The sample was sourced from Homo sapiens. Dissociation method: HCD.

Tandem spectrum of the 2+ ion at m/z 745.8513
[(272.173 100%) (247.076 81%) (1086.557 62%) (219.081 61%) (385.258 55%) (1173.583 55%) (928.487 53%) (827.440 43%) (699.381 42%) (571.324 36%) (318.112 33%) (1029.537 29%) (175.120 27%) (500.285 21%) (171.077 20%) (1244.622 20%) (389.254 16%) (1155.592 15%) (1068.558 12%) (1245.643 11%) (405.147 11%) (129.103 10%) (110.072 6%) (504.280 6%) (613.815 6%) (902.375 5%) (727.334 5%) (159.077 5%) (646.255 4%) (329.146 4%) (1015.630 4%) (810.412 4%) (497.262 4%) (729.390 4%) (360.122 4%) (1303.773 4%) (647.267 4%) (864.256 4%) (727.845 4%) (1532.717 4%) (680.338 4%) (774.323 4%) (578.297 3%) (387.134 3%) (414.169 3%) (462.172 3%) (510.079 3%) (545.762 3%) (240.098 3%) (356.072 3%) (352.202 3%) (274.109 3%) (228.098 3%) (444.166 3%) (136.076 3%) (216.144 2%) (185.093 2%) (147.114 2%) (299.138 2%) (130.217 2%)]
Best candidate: DMASGTTQQADIPR
Confidence in the match: 99%
Alternatives: none found
Modified residues: none
Chemical formula: C59H99N19O24S
Error: +3.3 ppm
Matched intensity: 83%
Source protein: Mediator of RNA polymerase II transcription subunit 14 (MED14, O60244)
Organism: Homo sapiens
Neutral mass: 1489.688 Da
Order taken from the database: D1-M2
Fragment ions:
272.173 → y2
247.076 → b2
1086.557 → y10
219.081 → a2
385.258 → y3
1173.583 → y11
928.487 → y8
827.440 → y7
699.381 → y6
571.324 → y5
318.112 → b3
1029.537 → y9
175.120 → y1
500.285 → y4
1244.622 → y12
1155.592 → y11-H2O
1068.558 → y10-H2O
405.147 → b4
613.815 → y12-H2O++
902.375 → b9-H2O
159.077 → int(AS)
646.255 → b7-H2O
810.412 → y7-NH3
578.297 → y11-H2O++
387.134 → b4-H2O
462.172 → b5